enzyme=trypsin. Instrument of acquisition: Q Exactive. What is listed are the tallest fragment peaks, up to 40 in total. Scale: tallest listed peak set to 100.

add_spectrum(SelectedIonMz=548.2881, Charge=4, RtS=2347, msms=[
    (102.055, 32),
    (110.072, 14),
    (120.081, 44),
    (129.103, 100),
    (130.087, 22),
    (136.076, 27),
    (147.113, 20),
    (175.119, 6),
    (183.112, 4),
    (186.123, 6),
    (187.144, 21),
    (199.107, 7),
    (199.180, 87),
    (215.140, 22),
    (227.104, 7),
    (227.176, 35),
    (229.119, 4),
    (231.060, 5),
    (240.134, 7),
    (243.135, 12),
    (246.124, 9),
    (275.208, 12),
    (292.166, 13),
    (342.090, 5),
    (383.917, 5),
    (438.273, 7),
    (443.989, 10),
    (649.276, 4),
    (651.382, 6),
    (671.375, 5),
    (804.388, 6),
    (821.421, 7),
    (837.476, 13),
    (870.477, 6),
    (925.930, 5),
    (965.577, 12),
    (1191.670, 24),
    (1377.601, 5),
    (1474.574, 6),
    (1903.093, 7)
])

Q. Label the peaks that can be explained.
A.
147.113: y1
275.208: y2
438.273: y3
651.382: y5
837.476: y7
965.577: y8
1191.670: y10
925.930: y16^2
227.176: b2
129.103: y1-H2O
130.087: y1-NH3
199.180: a2
199.107: int. PE-CO
215.140: int. IE-CO
227.104: int. PE
231.060: int. DD
243.135: int. IE
292.166: int. YK
102.055: imm E
136.076: imm Y

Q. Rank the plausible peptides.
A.
- LIIEDDEGNPEKSVNVYKK	99%

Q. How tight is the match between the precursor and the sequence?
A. Calc. m/z 548.2877, error +0.8 ppm.

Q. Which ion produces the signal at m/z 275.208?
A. Peak at m/z 275.208, assigned y2: the last 2 residues (KK), charge 1+.